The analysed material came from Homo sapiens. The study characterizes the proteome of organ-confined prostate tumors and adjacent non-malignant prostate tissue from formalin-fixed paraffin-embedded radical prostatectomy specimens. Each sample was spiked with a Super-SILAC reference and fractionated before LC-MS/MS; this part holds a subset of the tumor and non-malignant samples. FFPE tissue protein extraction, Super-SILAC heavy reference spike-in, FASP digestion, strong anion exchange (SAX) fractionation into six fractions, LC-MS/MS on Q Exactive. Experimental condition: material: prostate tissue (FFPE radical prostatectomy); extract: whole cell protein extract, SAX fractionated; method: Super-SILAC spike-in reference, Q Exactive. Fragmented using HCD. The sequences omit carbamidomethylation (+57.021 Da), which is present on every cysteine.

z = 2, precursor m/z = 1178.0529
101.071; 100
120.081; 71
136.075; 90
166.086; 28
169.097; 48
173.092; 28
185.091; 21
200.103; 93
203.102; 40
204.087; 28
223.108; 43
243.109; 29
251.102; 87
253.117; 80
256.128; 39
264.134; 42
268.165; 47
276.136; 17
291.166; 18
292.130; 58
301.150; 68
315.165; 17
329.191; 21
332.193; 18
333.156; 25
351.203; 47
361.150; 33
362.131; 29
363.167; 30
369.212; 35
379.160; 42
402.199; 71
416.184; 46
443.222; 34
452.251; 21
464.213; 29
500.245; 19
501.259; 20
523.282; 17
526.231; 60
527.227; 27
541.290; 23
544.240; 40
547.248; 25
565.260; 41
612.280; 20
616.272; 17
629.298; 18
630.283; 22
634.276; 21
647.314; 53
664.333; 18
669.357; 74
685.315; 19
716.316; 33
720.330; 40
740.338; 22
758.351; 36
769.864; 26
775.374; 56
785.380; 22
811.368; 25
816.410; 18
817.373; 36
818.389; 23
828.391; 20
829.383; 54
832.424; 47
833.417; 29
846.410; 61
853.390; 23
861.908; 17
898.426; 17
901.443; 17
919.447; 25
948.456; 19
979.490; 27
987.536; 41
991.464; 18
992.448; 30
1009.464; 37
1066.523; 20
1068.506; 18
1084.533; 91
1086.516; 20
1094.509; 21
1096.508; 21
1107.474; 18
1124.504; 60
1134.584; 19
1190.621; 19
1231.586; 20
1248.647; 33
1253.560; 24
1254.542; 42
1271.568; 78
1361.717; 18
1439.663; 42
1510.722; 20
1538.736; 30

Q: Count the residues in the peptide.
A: Residues: 21.

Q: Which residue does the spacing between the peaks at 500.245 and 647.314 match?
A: Taking the difference yields 147.069, in agreement with phenylalanine (F), residue mass 147.068.

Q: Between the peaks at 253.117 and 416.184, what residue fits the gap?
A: The peaks are 163.067 apart, matching tyrosine (Y) with residue mass 163.063.

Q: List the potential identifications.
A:
* LSNQGFQAYDFPAVTTAQYSF | very strong

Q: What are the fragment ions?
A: 166.086 [y1]; 253.117 [y2]; 416.184 [y3]; 544.240 [y4]; 716.316 [y6]; 817.373 [y7]; 1084.533 [y10]; 1231.586 [y11]; 315.165 [b3]; 443.222 [b4]; 500.245 [b5]; 647.314 [b6]; 775.374 [b7]; 846.410 [b8]; 1009.464 [b9]; 1124.504 [b10]; 1271.568 [b11]; 1439.663 [b13]; 1538.736 [b14]; 526.231 [y4-H2O]; 898.426 [y8-H2O]; 1066.523 [y10-H2O]; 629.298 [b6-H2O]; 630.283 [b6-NH3]; 758.351 [b7-NH3]; 828.391 [b8-H2O]; 829.383 [b8-NH3]; 991.464 [b9-H2O]; 992.448 [b9-NH3]; 1107.474 [b10-NH3]; 1253.560 [b11-H2O]; 1254.542 [b11-NH3]; 1096.508 [a10]; 1510.722 [a14]; 268.165 [int PAV]; 301.150 [int TAQ]; 333.156 [int QGF]; 361.150 [int QYS-H2O]; 363.167 [int QAY]; 369.212 [int PAVT]; 379.160 [int QYS]; 402.199 [int TTAQ]; 464.213 [int TAQY]; 101.071 [immonium Q]; 120.081 [immonium F]; 136.075 [immonium Y]